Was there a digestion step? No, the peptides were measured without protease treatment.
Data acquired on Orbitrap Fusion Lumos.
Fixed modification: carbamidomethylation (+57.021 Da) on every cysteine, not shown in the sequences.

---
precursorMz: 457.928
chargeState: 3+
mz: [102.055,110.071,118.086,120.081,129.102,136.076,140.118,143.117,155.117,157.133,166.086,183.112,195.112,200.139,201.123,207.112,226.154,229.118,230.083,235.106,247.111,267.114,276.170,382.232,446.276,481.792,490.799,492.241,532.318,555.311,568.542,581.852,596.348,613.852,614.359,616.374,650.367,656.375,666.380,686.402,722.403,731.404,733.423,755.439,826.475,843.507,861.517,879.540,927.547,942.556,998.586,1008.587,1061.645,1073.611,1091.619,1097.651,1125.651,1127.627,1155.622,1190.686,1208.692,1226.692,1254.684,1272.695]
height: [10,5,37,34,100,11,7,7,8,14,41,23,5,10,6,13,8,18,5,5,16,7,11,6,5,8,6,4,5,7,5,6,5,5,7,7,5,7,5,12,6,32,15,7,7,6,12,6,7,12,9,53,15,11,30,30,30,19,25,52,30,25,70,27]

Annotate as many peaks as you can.
1254.684,b10
1190.686,b10-64
118.086,y1
120.081,immonium F
1097.651,a9
1125.651,b9
1208.692,y10-64
1272.695,y10
1226.692,a10
183.112,b2-64
229.118,y2-18
247.111,b2
1061.645,b9-64
102.055,immonium E
382.232,b6(2+)
722.403,y6
650.367,b5
446.276,b7(2+)
492.241,int. KSFE

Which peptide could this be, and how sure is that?
VM(ox)FKKIKSFEV
ID confidence: near certain, 99%
Close rivals: none in contention

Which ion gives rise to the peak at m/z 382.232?
m/z 382.232: b6(2+), the first 6 residues (VMFKKI), charge 2+.

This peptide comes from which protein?
Thioredoxin-interacting protein (TXNIP, Q9H3M7, Homo sapiens), residues 2 to 12.